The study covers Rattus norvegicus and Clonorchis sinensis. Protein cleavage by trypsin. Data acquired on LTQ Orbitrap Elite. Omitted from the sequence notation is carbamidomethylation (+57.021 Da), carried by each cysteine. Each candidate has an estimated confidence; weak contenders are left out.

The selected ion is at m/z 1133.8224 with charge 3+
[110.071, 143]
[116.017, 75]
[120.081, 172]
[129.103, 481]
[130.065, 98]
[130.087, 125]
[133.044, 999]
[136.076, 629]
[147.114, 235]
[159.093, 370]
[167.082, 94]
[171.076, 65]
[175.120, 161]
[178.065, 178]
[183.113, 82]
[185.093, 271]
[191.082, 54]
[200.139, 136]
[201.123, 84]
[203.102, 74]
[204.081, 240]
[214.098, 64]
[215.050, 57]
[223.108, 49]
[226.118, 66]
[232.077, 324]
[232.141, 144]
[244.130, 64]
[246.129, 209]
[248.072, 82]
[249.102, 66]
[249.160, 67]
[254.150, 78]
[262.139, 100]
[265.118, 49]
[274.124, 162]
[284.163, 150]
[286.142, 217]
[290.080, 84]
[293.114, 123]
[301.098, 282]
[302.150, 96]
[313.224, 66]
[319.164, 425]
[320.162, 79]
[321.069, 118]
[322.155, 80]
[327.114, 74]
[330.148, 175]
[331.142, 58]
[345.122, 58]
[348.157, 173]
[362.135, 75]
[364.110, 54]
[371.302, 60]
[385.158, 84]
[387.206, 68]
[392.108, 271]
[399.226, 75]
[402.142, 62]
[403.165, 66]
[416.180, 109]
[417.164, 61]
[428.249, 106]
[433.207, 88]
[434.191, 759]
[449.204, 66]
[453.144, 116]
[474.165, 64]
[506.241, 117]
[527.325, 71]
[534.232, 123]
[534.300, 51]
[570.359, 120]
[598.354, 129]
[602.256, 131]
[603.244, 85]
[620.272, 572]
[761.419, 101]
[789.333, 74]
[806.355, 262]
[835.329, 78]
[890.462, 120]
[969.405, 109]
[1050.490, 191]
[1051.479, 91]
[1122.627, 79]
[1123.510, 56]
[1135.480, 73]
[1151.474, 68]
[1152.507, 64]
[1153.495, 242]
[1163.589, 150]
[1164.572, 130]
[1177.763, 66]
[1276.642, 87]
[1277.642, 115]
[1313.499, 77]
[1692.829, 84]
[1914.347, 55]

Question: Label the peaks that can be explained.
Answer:
133.04	immonium C(cam)
434.19	y4
136.08	immonium Y
620.27	y5
129.10	y1-18
319.16	y3
159.09	immonium W
392.11	internal-CAC
806.36	y6
1153.50	y9
147.11	y1
286.14	internal-LDG
1050.49	b9
330.15	internal-PSY-18
348.16	internal-PSY
1163.59	b10
200.14	b2
602.26	y5-18
598.35	b6
130.09	y1-17
534.23	internal-PSYW
890.46	b8
570.36	a6
453.14	internal-YEC
1277.64	b11 13C
416.18	y4-18
969.41	y7
428.25	b4
761.42	b7
262.14	y2
1276.64	b11
603.24	y5-17
183.11	b2-17
399.23	internal-LDGL
789.33	y6-17
327.11	internal-SCP-18
1135.48	y9-18
387.21	internal-CIL
449.20	internal-DGLY
313.22	b3
403.17	internal-ECI
474.17	internal-WN[+0.9840]GD
244.13	y2-18
417.16	y4-17
345.12	internal-SCP

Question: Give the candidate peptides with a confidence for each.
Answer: AKLDGLYECILCACCATSCPSYWWN[+0.9840]GDK (secure)

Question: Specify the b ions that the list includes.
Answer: b2, b3, b4, b6, b7, b8, b9, b10 and b11.

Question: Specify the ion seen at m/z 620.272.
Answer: Peak m/z 620.272 -> y5: the last 5 residues (WNGDK), charge 1+.